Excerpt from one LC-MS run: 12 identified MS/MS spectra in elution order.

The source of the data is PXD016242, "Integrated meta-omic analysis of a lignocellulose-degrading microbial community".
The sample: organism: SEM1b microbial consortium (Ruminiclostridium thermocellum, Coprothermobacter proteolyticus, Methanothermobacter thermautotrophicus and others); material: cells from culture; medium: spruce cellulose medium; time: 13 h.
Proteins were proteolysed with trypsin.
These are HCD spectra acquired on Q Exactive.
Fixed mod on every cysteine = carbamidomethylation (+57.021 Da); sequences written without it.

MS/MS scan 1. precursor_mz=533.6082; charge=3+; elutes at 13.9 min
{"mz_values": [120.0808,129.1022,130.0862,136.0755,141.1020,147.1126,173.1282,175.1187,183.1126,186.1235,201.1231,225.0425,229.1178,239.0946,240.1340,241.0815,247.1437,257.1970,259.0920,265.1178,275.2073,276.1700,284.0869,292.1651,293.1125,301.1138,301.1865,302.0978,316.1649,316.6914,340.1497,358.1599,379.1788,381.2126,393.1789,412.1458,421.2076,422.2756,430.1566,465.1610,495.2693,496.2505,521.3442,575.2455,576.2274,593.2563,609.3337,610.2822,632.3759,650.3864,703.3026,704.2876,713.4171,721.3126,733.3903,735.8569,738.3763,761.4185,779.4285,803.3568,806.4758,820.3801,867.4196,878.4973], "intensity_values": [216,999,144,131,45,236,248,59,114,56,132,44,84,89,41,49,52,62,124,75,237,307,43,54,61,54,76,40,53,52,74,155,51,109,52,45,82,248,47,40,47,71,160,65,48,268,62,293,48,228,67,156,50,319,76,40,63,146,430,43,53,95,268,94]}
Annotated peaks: y1 = 147.11, y2 = 275.21, y3 = 422.28, y4 = 521.34, y5 = 650.39, y6 = 779.43, y7 = 878.50, y12²⁺ = 735.86, b2 = 292.17, b3 = 421.21, b5 = 593.26, b6 = 721.31, b7 = 820.38, y1-H2O = 129.10, y1-NH3 = 130.09, y2-H2O = 257.20, y5-H2O = 632.38, y5-H2O²⁺ = 316.69, y6-H2O = 761.42, y6-H2O²⁺ = 381.21, y8-NH3²⁺ = 495.27, b5-H2O = 575.25, b5-NH3 = 576.23, b6-H2O = 703.30, b6-NH3 = 704.29, b7-NH3 = 803.36, internal VE-CO = 201.12, internal VE = 229.12, internal EE-H2O = 241.08, internal VF = 247.14, internal EE = 259.09, internal YE-CO = 265.12, internal FK = 276.17, internal EGD-H2O = 284.09, internal YE = 293.11, internal GDQ = 301.11, internal EGD = 302.10, internal VEE-H2O = 340.15, internal VEE = 358.16, internal EGDQ = 430.16, internal YEGD = 465.16, immonium F = 120.08, immonium Y = 136.08
First choice: KYEGDQVEEVFKK (very high)
From protein: GMP synthase [glutamine-hydrolyzing] (guaA, A3DCD4)
Protein positions: 255-267
Species: Acetivibrio thermocellus

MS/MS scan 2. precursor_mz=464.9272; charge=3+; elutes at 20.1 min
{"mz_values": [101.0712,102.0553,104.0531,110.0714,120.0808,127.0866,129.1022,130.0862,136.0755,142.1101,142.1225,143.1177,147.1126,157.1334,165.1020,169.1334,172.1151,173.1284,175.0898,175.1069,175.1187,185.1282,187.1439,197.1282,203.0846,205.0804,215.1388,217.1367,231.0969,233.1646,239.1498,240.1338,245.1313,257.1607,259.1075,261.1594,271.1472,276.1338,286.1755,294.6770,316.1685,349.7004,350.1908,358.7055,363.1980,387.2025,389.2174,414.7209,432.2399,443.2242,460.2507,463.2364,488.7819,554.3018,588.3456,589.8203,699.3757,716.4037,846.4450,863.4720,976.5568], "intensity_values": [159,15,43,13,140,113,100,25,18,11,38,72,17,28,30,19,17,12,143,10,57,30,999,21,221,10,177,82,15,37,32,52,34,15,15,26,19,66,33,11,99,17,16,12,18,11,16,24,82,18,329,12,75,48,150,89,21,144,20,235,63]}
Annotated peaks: y1 = 175.12, y3 = 363.20, y4 = 460.25, y5 = 588.35, y5²⁺ = 294.68, y6 = 716.40, y6²⁺ = 358.71, y7 = 863.47, y7²⁺ = 432.24, y8 = 976.56, y8²⁺ = 488.78, y9²⁺ = 554.30, y10²⁺ = 589.82, b2 = 215.14, b3 = 286.18, y4-NH3 = 443.22, y6-NH3 = 699.38, y6-H2O²⁺ = 349.70, y6-NH3²⁺ = 350.19, y7-NH3 = 846.45, b2-H2O = 197.13, a2 = 187.14, internal LA-CO = 157.13, internal AM-CO = 175.09, internal LA = 185.13, internal AM = 203.08, internal MI-CO = 217.14, internal IF-CO = 233.16, internal MI = 245.13, internal QK = 257.16, internal IF = 261.16, internal FQ = 276.13, internal LAM = 316.17, internal IFQ = 389.22, internal AMIF = 463.24, immonium Q = 101.07, immonium M = 104.05, immonium F = 120.08
First choice: TLAMIFQKPSTR (very high)
From protein: Ornithine carbamoyltransferase (argF, B5Y9F2)
Protein positions: 48-59
Species: Coprothermobacter proteolyticus

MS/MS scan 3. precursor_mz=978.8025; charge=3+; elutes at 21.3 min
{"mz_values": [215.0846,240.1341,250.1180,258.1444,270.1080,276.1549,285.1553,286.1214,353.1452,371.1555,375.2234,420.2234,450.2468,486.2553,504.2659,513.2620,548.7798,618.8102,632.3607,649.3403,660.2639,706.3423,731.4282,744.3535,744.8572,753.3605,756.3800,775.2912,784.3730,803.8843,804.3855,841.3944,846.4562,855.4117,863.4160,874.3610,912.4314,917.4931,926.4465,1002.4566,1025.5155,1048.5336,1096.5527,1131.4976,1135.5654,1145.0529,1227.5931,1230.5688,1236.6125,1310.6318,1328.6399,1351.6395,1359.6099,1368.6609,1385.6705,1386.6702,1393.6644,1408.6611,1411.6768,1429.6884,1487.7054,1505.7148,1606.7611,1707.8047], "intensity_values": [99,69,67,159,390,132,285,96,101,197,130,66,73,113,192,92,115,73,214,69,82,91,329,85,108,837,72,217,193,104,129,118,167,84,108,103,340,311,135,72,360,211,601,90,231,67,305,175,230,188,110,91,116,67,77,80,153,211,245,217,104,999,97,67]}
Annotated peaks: y2 = 276.15, y3 = 375.22, y4 = 504.27, y5 = 632.36, y6 = 731.43, y7 = 846.46, y8 = 917.49, y9 = 1048.53, y10 = 1135.57, y11 = 1236.61, y11²⁺ = 618.81, y12 = 1351.64, y13 = 1408.66, y14 = 1505.71, y14²⁺ = 753.36, y15 = 1606.76, y15²⁺ = 803.88, y16 = 1707.80, b3 = 285.16, b8 = 784.37, b9 = 841.39, b10 = 912.43, b11 = 1025.52, b11²⁺ = 513.26, b12 = 1096.55, b12²⁺ = 548.78, b13 = 1227.59, b14 = 1328.64, b15 = 1429.69, y2-H2O = 258.14, y4-H2O = 486.26, y8-H2O²⁺ = 450.25, y14-H2O = 1487.71, y14-H2O²⁺ = 744.35, b14-H2O = 1310.63, b15-H2O = 1411.68, b15-H2O²⁺ = 706.34, a8 = 756.38, internal PGD = 270.11, internal TPGD = 371.16, y14-H2O²⁺+i = 744.86, y15²⁺+i = 804.39
First choice: AVNYGAAHGALAMTTPGDTSMADVKEVEK (very high)
From protein: PfkB domain protein (Cst_c08190, L7VMX6)
Protein positions: 327-355
Species: Thermoclostridium stercorarium

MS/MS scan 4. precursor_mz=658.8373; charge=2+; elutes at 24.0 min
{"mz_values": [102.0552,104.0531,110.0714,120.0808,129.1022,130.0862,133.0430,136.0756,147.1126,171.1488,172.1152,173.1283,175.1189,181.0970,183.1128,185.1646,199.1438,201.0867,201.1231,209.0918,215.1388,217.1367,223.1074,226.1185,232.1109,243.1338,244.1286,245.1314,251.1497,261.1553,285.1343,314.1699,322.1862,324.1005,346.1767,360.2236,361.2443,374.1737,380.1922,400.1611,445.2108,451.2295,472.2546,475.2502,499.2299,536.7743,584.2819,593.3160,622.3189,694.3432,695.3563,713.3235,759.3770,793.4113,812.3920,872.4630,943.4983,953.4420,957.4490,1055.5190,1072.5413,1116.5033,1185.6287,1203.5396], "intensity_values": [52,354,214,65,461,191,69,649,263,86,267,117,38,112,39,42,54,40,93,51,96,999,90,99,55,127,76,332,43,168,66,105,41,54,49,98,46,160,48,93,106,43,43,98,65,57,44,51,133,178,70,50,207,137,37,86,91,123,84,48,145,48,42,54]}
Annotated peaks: y1 = 147.11, y2 = 261.16, y3 = 360.22, y4 = 475.25, y5 = 622.32, y6 = 759.38, y6²⁺ = 380.19, y7 = 872.46, y8 = 943.50, y8²⁺ = 472.25, y9 = 1072.54, y9²⁺ = 536.77, y10 = 1185.63, y10²⁺ = 593.32, b2 = 245.13, b3 = 374.17, b4 = 445.21, b6 = 695.36, b8 = 957.45, y1-H2O = 129.10, y1-NH3 = 130.09, y2-NH3 = 244.13, y9-NH3 = 1055.52, a2 = 217.14, a3 = 346.18, internal EA = 201.09, internal LE-CO = 215.14, internal LE = 243.13, internal LH = 251.15, internal HF = 285.13, internal LEA = 314.17, internal ALH = 322.19, internal HFD = 400.16, internal EALH = 451.23, internal HFDV = 499.23, immonium E = 102.06, immonium M = 104.05, immonium H = 110.07, immonium F = 120.08
First choice: MLEALHFDVNK (very high)
From protein: Methenyltetrahydromethanopterin cyclohydrolase (mch, O26867)
Protein positions: 194-204
Species: Methanothermobacter thermautotrophicus

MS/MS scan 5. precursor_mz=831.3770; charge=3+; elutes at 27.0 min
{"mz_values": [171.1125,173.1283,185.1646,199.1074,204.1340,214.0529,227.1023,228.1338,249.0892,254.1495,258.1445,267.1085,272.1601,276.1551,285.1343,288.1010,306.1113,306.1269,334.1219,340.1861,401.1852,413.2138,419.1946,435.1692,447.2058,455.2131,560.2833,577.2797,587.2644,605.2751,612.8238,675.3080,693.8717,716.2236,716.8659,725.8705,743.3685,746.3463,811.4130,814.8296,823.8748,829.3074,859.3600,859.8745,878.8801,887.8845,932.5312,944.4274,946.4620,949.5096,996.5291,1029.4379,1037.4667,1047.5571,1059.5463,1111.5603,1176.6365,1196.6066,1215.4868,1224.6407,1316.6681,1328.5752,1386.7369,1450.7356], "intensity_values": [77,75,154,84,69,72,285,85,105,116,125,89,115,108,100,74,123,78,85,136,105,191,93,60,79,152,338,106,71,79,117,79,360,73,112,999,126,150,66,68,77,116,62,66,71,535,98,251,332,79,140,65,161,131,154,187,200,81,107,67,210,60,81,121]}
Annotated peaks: y2 = 276.16, y3 = 413.21, y4 = 560.28, y5 = 675.31, y6 = 746.35, y8 = 946.46, y9 = 1059.55, y10 = 1196.61, y16²⁺ = 887.88, y17²⁺ = 944.43, y18²⁺ = 1037.47, b2 = 171.11, b3 = 272.16, b4 = 419.19, b5 = 605.28, y2-H2O = 258.14, y16-H2O²⁺ = 878.88, b3-H2O = 254.15, b4-H2O = 401.19, b5-H2O = 587.26, a5 = 577.28, internal LGG = 228.13, internal GTM(ox)-H2O = 288.10, internal GTM(ox) = 306.11, internal TM(ox)W = 435.17, internal M(ox)WL = 447.21
First choice: IGTM(ox)WLGGCSGCHLSIADFHEK (very high)
From protein: F420-non-reducing hydrogenase subunit G (mvhG, Q50782)
Protein positions: 7-28
Species: Methanothermobacter thermautotrophicus

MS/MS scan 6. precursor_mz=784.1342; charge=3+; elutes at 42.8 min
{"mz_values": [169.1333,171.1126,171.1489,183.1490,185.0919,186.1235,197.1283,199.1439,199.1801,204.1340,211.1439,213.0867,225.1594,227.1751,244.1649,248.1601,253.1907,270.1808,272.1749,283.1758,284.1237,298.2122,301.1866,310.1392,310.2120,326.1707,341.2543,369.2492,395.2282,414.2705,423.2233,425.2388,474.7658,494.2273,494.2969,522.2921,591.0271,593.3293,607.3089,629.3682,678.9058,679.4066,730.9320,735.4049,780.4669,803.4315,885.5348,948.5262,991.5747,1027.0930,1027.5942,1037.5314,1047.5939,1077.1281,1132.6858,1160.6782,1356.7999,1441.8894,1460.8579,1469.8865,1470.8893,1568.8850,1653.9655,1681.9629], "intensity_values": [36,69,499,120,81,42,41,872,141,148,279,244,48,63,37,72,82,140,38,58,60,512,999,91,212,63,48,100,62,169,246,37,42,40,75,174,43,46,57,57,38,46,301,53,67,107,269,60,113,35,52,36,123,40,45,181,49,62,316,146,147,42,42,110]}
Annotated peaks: y2 = 204.13, y3 = 301.19, y4 = 414.27, y14 = 1460.86, y14²⁺ = 730.93, y15²⁺ = 780.47, y17²⁺ = 885.53, y19²⁺ = 991.57, y20²⁺ = 1027.09, b2 = 199.14, b3 = 298.21, b4 = 369.25, y2-H2O = 186.12, y3-H2O = 283.18, a2 = 171.15, a4 = 341.25, internal VP-CO = 169.13, internal VA = 171.11, internal PL-CO = 183.15, internal PD-CO = 185.09, internal VP = 197.13, internal LL-CO = 199.18, internal PL = 211.14, internal PD = 213.09, internal LL = 227.18, internal VVA = 270.18, internal APD = 284.12, internal PDP = 310.14, internal PLV = 310.21, internal DPL = 326.17, internal PDPL = 423.22, internal DPLV = 425.24, internal PDPLV = 522.29, internal PLVPEG = 593.33, y20²⁺+i = 1027.59
First choice: VVVAPDPLVPEGRPNLLAVLPGK (high)
From protein: Succinyl-diaminopimelate desuccinylase (COPRO5265_0246, B5Y767)
Protein positions: 58-80
Species: Coprothermobacter proteolyticus

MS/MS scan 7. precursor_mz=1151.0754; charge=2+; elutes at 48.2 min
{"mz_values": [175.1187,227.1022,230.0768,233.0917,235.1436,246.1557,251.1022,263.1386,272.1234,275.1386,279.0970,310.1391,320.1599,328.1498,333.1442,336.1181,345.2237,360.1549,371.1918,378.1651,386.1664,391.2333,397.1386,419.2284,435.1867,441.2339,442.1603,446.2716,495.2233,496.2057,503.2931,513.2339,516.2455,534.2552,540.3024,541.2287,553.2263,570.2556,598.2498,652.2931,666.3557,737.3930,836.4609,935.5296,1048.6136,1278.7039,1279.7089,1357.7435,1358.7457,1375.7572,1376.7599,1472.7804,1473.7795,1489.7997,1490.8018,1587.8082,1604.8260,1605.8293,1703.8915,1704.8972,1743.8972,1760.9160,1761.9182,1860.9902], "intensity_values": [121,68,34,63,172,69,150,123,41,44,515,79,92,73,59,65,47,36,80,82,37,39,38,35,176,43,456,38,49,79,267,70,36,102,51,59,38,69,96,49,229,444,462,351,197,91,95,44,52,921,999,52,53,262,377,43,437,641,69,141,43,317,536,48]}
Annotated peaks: y1 = 175.12, y2 = 246.16, y3 = 345.22, y4 = 446.27, y5 = 503.29, y6 = 666.36, y7 = 737.39, y8 = 836.46, y9 = 935.53, y10 = 1048.61, y12 = 1278.70, y13 = 1375.76, y14 = 1489.80, y15 = 1604.83, y16 = 1703.89, y17 = 1760.92, b2 = 279.10, b3 = 442.16, b4 = 541.23, b5 = 598.25, y13-H2O = 1357.74, y14-NH3 = 1472.78, y15-NH3 = 1587.81, y17-NH3 = 1743.90, a2 = 251.10, a4 = 513.23, a5 = 570.26, internal PE = 227.10, internal DN = 230.08, internal YV-CO = 235.14, internal YV = 263.14, internal GVD = 272.12, internal PET-H2O = 310.14, internal YVG = 320.16, internal PET = 328.15, internal VGVD = 371.19, internal DYV = 378.17, internal GVDN = 386.17, internal YVGV = 419.23, internal DYVG = 435.19, internal PETL = 441.23, internal PETLV = 540.30, y12+i = 1279.71, y13-H2O+i = 1358.75, y13+i = 1376.76, y14-NH3+i = 1473.78, y14+i = 1490.80, y15+i = 1605.83, y16+i = 1704.90, y17+i = 1761.92
First choice: YDYVGVDNPETLVVAYGTVAR (very high)
From protein: Ketoisovalerate oxidoreductase subunit VorB (VOR) (2-oxoisovalerate oxidoreductase beta chain) (2-oxoisovalerate ferredoxinreductase subunit beta) (COPRO5265_0785, B5Y8N5)
Protein positions: 242-262
Species: Coprothermobacter proteolyticus

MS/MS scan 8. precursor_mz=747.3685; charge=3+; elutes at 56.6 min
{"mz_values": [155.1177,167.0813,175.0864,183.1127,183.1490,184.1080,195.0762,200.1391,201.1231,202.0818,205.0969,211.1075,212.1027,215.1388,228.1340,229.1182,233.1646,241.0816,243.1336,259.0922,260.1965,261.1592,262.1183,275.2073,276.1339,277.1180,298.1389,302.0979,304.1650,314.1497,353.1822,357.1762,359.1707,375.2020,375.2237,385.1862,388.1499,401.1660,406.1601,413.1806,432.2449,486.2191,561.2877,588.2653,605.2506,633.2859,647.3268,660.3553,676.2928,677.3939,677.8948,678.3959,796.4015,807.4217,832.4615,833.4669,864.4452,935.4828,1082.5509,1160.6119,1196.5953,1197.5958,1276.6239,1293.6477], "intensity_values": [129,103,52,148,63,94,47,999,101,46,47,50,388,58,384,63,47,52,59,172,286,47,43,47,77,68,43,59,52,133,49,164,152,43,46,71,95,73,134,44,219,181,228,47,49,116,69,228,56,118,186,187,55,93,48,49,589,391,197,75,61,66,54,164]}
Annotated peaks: y2 = 260.20, y3 = 375.22, y4 = 432.24, y5 = 561.29, y6 = 660.36, y7 = 807.42, y8 = 864.45, y9 = 935.48, y10 = 1082.55, y11 = 1196.60, y12 = 1293.65, y12²⁺ = 647.33, b2 = 228.13, b3 = 357.18, b4 = 486.22, b5 = 633.29, y12-NH3 = 1276.62, b2-NH3 = 211.11, a2 = 200.14, internal LS-H2O = 183.11, internal NP-CO = 184.11, internal LS = 201.12, internal SN = 202.08, internal GF = 205.10, internal NP = 212.10, internal IE-CO = 215.14, internal VE = 229.12, internal FL-CO = 233.16, internal EE-H2O = 241.08, internal IE = 243.13, internal EE = 259.09, internal FL = 261.16, internal NF = 262.12, internal FAG = 276.13, internal EF = 277.12, internal EGD = 302.10, internal GFV = 304.17, internal PNF = 359.17, internal AGFV = 375.20, internal EEF-H2O = 388.15, internal VEGD = 401.17, internal EEF = 406.16, internal SNPN = 413.18, y11+i = 1197.60
First choice: NIEEFLSNPNFAGFVEGDIK (very high)
From protein: NAD-dependent epimerase/dehydratase (Cthe_2220, A3DHJ3)
Protein positions: 40-59
Species: Acetivibrio thermocellus

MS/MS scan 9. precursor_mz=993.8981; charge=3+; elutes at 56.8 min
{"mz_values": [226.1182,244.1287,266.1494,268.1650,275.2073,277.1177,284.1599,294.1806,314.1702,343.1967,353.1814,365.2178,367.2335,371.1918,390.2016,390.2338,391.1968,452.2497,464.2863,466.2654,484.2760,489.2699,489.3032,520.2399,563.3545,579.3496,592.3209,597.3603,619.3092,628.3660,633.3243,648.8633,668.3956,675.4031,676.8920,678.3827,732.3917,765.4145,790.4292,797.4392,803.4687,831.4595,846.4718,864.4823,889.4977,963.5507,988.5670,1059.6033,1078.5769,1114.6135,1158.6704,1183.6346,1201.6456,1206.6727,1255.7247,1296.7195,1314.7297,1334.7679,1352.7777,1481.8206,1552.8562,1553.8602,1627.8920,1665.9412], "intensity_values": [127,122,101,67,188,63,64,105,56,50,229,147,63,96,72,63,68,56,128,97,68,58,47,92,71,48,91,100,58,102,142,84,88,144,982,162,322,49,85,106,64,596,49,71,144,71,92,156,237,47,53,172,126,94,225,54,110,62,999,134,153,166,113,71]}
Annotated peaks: y2 = 275.21, y3 = 390.23, y4 = 489.30, y6 = 675.40, y7 = 790.43, y8 = 889.50, y9 = 988.57, y10 = 1059.60, y11 = 1158.67, y12 = 1255.72, y12²⁺ = 628.37, y13 = 1352.78, y13²⁺ = 676.89, y14 = 1481.82, y15 = 1552.86, y16 = 1665.94, b2 = 244.13, b3 = 391.20, b4 = 520.24, b5 = 633.32, b6 = 732.39, b7 = 831.46, b10 = 1114.61, b11 = 1201.65, b12 = 1314.73, b15 = 1627.89, y13-H2O = 1334.77, b2-H2O = 226.12, b11-H2O = 1183.63, b11-H2O²⁺ = 592.32, b12-H2O = 1296.72, b12-H2O²⁺ = 648.86, a7 = 803.47, internal VPS-H2O = 266.15, internal PVA = 268.17, internal FE = 277.12, internal VPS = 284.16, internal PPV = 294.18, internal LAE = 314.17, internal VDK = 343.20, internal PPVA = 365.22, internal PVAV = 367.23, internal PSVS = 371.19, internal FEI = 390.20, internal PPVAV = 464.29, internal PSVSI = 484.28, internal FEIV = 489.27, internal PPVAVV = 563.35, internal PSVSIL = 597.36, y15+i = 1553.86
First choice: DKFEIVVPSVSILAEPPVAVVDSVVDKK (very high)
From protein: Sulfate ABC transporter, periplasmic sulfate-binding protein (Cthe_2531, A3DIF4)
Protein positions: 251-278
Species: Acetivibrio thermocellus

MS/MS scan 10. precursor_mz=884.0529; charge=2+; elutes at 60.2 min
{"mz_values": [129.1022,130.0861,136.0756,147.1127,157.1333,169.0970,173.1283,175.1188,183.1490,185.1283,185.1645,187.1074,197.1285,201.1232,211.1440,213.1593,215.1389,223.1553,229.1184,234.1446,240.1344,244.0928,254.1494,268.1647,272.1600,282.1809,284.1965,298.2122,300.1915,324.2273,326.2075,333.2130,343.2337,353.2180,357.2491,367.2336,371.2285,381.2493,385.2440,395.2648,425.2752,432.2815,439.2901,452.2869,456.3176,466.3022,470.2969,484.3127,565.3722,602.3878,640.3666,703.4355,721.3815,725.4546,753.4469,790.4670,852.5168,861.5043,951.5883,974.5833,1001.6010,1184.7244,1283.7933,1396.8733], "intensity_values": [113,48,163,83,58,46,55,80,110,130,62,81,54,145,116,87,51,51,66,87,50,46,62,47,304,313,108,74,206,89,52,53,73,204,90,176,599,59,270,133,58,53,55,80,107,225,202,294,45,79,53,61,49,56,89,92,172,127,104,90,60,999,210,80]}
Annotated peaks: y1 = 147.11, y2 = 234.14, y3 = 333.21, y4 = 432.28, y6 = 602.39, y7 = 703.44, y8 = 790.47, y9 = 861.50, y10 = 974.58, y12 = 1184.72, y13 = 1283.79, y14 = 1396.87, b2 = 187.11, b3 = 300.19, b4 = 371.23, b5 = 484.31, y1-H2O = 129.10, y1-NH3 = 130.09, y15-H2O²⁺ = 725.45, b2-H2O = 169.10, b3-H2O = 282.18, b4-H2O = 353.22, b5-H2O = 466.30, b6-H2O = 565.37, a4 = 343.23, a5 = 456.32, internal LA-CO = 157.13, internal SL-CO = 173.13, internal PL-CO = 183.15, internal LA = 185.13, internal IV-CO = 185.16, internal VP = 197.13, internal SL = 201.12, internal PL = 211.14, internal IV = 213.16, internal SLA-H2O = 254.15, internal SLA = 272.16, internal AIV = 284.20, internal LAI = 298.21, internal PLL = 324.23, internal AIVP = 381.25, internal SLAI = 385.24, internal PLLA = 395.26
First choice: VSLAIVPLLASTGLVVSK (very high)
From protein: thymidine phosphorylase (pdp, B5Y8P2)
Protein positions: 91-108
Species: Coprothermobacter proteolyticus

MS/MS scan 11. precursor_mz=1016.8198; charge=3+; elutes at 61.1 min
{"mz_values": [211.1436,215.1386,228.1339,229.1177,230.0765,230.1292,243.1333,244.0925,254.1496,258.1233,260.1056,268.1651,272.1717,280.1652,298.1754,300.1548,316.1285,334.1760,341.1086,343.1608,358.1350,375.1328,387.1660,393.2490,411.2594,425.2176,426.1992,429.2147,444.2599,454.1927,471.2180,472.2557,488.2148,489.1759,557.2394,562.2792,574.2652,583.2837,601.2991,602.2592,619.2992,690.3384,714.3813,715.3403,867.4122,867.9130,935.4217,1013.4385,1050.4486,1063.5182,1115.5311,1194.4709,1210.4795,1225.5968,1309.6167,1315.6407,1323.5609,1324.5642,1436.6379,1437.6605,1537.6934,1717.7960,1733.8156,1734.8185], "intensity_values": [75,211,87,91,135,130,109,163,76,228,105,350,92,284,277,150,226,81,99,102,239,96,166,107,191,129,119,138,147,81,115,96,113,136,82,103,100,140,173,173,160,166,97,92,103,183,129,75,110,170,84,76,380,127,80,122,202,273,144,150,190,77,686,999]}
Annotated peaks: y3 = 425.22, y4 = 562.28, y5 = 619.30, y6 = 690.34, y8 = 935.42, y9 = 1050.45, y10 = 1210.48, y11 = 1323.56, y12 = 1436.64, y13 = 1537.69, y15 = 1733.82, y15²⁺ = 867.41, b2 = 215.14, b4 = 472.26, b5 = 601.30, b6 = 714.38, b11 = 1315.64, b3-H2O = 268.17, b5-H2O = 583.28, a4 = 444.26, internal MAG = 260.11, internal PVT-H2O = 280.17, internal PVT = 298.18, internal DNI = 343.16, internal QDN = 358.14, internal MQD = 375.13, internal AWE = 387.17, internal IPVT = 411.26, internal WEL = 429.21, internal QDNI = 471.22, internal TAWE = 488.21, internal MQDN = 489.18, y15²⁺+i = 867.91, y11+i = 1324.56, y15+i = 1734.82
First choice: LTAWELMQDNIPVTLICDNMAGHFMK (very high)
From protein: Methylthioribose-1-phosphate isomerase (mtnA, A3DD27)
Protein positions: 198-223
Species: Acetivibrio thermocellus

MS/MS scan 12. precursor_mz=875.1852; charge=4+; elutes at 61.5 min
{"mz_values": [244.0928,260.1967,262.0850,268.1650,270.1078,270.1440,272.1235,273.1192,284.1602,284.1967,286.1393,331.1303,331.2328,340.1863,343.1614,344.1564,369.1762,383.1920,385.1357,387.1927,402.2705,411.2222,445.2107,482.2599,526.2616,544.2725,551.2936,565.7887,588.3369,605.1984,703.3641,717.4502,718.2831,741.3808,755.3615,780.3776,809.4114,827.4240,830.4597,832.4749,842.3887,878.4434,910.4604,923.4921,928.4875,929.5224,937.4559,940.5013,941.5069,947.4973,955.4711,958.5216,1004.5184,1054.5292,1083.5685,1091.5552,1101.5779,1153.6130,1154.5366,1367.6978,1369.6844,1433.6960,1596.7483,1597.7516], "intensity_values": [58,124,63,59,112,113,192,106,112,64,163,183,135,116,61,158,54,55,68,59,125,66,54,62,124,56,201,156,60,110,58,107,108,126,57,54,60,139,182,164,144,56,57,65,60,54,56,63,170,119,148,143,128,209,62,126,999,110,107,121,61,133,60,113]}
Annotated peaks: y2 = 260.20, y3 = 331.23, y4 = 402.27, y7 = 717.45, y8 = 832.47, y9 = 947.50, y10 = 1004.52, y11 = 1101.58, y11²⁺ = 551.29, y14 = 1433.70, y15 = 1596.75, b6 = 544.27, b10 = 958.52, y11-H2O = 1083.57, b3-H2O = 270.14, b6-H2O = 526.26, b8-NH3 = 741.38, b9-H2O = 827.42, b10-H2O = 940.50, internal TC = 262.09, internal PGD = 270.11, internal SAN = 273.12, internal SANA = 344.16, internal PGDD = 385.14, y15+i = 1597.75
First choice: SLSANALTSLLIDTCNNLYANM(ox)PGDDTTIAAIK (high)
From protein: Stage II sporulation protein E (Cthe_0427, A3DCI6)
Protein positions: 186-218
Species: Acetivibrio thermocellus